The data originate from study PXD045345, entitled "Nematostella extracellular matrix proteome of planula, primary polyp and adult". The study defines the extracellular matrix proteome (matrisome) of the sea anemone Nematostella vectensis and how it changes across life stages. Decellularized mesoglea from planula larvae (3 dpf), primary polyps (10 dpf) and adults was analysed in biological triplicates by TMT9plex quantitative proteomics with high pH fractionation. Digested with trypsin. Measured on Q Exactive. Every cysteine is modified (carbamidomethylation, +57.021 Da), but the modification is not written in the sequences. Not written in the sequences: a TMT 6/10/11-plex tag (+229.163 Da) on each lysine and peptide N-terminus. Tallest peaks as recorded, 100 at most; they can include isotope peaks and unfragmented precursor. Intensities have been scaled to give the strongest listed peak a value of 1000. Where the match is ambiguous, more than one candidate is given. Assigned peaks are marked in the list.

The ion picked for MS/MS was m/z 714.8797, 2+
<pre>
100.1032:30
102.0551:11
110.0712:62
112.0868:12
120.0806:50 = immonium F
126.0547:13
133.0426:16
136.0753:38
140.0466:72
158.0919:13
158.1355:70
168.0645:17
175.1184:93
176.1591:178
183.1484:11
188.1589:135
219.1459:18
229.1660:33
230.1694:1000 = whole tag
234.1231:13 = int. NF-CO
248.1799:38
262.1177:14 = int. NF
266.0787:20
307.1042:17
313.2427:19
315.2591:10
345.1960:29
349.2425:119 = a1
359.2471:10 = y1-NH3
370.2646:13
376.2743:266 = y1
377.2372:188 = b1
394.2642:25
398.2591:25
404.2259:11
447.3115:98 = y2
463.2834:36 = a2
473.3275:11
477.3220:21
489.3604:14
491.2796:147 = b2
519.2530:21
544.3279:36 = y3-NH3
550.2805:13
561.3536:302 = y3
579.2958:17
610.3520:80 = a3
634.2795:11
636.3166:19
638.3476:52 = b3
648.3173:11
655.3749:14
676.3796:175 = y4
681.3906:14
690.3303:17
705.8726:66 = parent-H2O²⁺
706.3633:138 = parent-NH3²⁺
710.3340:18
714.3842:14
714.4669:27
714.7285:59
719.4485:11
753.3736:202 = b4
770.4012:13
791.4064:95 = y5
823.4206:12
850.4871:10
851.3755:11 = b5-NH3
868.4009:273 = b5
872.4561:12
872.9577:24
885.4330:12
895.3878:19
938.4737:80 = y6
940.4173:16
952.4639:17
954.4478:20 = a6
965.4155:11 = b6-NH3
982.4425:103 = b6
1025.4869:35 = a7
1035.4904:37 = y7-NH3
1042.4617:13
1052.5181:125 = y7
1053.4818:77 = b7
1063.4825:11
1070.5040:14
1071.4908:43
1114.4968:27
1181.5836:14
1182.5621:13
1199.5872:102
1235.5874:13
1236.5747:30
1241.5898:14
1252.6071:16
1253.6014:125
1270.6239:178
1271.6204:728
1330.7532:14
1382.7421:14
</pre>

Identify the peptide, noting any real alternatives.
- FNFDDNAK | 0.99

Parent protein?
Succinate--CoA ligase [GDP-forming] subunit beta, mitochondrial (NEMVEDRAFT_v1g163681, A7RX31), residues 264 to 271.

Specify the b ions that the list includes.
b1, b2, b3, b4, b5, b6 and b7.

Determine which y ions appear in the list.
y1, y2, y3, y4, y5, y6 and y7.